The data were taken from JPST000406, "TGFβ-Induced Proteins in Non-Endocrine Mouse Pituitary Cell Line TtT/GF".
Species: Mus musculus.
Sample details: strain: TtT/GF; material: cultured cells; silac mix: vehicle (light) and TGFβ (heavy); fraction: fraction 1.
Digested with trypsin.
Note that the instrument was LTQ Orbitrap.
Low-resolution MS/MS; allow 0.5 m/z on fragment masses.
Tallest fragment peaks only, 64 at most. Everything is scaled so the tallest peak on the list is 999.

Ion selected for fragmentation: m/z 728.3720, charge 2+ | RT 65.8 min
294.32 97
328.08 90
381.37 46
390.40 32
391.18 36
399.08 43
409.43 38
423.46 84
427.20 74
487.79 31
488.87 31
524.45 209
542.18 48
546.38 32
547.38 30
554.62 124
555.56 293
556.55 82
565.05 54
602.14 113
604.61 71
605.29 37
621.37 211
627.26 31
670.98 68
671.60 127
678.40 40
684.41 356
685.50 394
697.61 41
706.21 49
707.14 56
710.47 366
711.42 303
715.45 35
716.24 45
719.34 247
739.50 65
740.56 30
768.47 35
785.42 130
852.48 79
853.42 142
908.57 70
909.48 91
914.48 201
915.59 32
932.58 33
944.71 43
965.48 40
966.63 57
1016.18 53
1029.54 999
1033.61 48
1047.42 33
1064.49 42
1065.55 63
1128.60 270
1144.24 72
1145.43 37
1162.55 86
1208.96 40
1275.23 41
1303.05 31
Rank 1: VDLVDENFTELR[Label:13C(6)]
ID confidence: 0.99
Theoretical neutral mass: 1454.7349 Da
Source protein: Ubiquitin-conjugating enzyme E2 K (Ube2k, P61087)
Location: 29-40
Taxon: Mus musculus
Residues whose order the peaks leave open: V1-D2, E6-F8, L11-R12
Assignments:
294.32 → y2
328.08 → b3
409.43 → b4-H2O
423.46 → y3
427.20 → b4
524.45 → y4
542.18 → b5
565.05 → y9(2+)
621.37 → y10(2+)
671.60 → y5 or b6
719.34 → parent-H2O(2+)
785.42 → y6 or b7
914.48 → y7
932.58 → b8
1029.54 → y8
1033.61 → b9
1128.60 → y9
1162.55 → b10